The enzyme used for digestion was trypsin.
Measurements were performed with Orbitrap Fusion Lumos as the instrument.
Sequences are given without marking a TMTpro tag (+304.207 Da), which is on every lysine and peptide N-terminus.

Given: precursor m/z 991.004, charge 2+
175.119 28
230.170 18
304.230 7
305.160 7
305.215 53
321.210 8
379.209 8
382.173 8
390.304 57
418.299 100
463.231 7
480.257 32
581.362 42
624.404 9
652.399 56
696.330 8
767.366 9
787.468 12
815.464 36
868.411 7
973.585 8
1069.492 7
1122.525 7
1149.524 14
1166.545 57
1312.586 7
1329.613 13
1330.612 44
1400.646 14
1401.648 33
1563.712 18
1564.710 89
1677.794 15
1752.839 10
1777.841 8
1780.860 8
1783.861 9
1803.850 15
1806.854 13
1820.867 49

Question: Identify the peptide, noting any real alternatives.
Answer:
* IYAYPSNTASETGFR, probability 99%

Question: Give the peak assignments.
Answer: y1 +R at 175.119, y3 +GF at 379.209, y4 +T at 480.257, y6 +SE at 696.330, y7 +A at 767.366, y8 +T at 868.411, y10 +SN at 1069.492, y11 +P at 1166.545, y12 +Y at 1329.613, y13 +A at 1400.646, y14 +Y at 1563.712, b1 +I at 418.299, b2 +Y at 581.362, b3 +A at 652.399, b4 +Y at 815.464, y2-NH3 at 305.160, y4-NH3 at 463.231, y11-NH3 at 1149.524, y12-NH3 at 1312.586, a1 at 390.304, a3 at 624.404, a4 at 787.468, tag ion at 305.215

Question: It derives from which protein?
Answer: Transmembrane protein 192 (Tmem192, Q9CXT7), residues 212 to 226.

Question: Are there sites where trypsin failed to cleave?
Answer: Missed cleavages: none.

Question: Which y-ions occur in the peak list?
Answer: y1, y3, y4, y6, y7, y8, y10, y11, y12, y13 and y14.